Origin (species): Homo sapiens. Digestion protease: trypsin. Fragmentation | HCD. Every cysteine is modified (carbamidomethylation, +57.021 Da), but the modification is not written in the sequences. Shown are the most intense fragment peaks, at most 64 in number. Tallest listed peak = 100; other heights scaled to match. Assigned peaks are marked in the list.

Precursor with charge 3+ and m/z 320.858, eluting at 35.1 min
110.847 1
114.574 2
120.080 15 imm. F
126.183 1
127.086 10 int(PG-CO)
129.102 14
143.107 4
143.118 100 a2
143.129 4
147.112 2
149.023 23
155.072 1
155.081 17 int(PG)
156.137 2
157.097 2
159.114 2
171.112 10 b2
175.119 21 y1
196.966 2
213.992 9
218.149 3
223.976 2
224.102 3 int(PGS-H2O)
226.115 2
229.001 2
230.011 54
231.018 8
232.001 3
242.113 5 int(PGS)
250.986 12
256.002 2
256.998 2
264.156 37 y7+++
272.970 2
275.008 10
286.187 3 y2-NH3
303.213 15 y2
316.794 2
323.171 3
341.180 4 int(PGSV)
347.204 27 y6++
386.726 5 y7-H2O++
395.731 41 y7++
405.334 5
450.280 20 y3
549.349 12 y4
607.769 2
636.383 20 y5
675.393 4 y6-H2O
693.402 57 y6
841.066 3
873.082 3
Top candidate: GIPGSVFKR (very high, 99%)
PTMs: none
Molecular formula: C44H73N13O11
Intensity explained: 69%
Species: Homo sapiens
Residues whose order the peaks leave open: G1-I2